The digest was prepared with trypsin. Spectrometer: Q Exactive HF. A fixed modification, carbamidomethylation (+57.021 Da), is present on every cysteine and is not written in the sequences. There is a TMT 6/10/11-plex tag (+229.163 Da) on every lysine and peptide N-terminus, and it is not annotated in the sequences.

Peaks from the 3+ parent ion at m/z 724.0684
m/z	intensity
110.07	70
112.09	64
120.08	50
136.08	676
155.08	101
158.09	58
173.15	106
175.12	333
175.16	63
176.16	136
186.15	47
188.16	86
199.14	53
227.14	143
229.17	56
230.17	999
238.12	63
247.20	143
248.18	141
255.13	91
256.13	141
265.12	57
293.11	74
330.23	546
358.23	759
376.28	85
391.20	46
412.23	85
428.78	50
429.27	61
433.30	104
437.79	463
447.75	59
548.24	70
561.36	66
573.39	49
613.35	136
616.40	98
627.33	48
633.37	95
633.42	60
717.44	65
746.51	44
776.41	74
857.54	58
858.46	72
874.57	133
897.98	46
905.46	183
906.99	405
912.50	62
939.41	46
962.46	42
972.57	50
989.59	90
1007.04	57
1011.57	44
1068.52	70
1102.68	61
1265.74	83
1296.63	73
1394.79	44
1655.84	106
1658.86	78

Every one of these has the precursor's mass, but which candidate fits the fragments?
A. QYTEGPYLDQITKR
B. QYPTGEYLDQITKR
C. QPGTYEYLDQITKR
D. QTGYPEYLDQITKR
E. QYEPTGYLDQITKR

Option C. Count the b and y ions that match: 14 for A, 16 for B, 18 for C, 16 for D and 14 for E.

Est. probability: 99%
Interpreted peaks:
* 112.09 = imm. R-NH3
* 136.08 = imm. Y
* 155.08 = internal PG
* 158.09 = y1-NH3
* 175.12 = y1
* 230.17 = intact tag
* 238.12 = internal PGT-H2O
* 256.13 = internal PGT
* 265.12 = internal TY
* 293.11 = internal YE
* 330.23 = a1
* 358.23 = b1
* 428.78 = y5-H2O 2+
* 429.27 = y5-NH3 2+
* 437.79 = y5 2+
* 548.24 = internal PGTYE
* 613.35 = b4
* 616.40 = y3-NH3
* 633.37 = y8 2+
* 633.42 = y3
* 746.51 = y4
* 776.41 = b5
* 857.54 = y5-NH3
* 858.46 = y12 2+
* 874.57 = y5
* 897.98 = y13-H2O 2+
* 905.46 = b6
* 906.99 = y13 2+
* 972.57 = y6-NH3
* 989.59 = y6
* 1068.52 = b7
* 1102.68 = y7
* 1265.74 = y8
* 1296.63 = b9
* 1394.79 = y9